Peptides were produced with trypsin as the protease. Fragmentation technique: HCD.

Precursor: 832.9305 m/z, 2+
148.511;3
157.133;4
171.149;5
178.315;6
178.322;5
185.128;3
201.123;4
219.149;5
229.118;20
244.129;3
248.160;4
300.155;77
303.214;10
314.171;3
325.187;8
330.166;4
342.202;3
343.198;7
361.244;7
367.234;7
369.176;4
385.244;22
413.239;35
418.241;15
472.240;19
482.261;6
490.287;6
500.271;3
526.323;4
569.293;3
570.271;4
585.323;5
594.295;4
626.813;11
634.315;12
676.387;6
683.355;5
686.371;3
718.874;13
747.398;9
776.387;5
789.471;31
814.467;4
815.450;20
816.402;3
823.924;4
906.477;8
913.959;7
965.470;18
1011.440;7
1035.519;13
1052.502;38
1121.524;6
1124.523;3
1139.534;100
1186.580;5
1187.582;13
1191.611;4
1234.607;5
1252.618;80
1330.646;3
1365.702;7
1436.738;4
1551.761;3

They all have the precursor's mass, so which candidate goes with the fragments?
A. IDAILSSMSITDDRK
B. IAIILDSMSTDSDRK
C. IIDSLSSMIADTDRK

A. The counts of b and y ions that match are 20 for A, 5 for B and 6 for C.

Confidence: very strong, 99%
Labelled peaks:
157.13  internal-AI-CO
185.13  internal-AI
201.12  a2
229.12  b2
300.16  b3
303.21  y2
330.17  internal-ITD
385.24  a4
413.24  b4
418.24  y3
526.32  b5
570.27  y10 2+
626.81  y11 2+
634.32  y5
683.36  y12 2+
718.87  y13 2+
747.40  y6
776.39  y14 2+
823.92  parent-H2O 2+
965.47  y8
1052.50  y9
1121.52  y10-H2O
1139.53  y10
1234.61  y11-H2O
1252.62  y11
1365.70  y12
1436.74  y13
1551.76  y14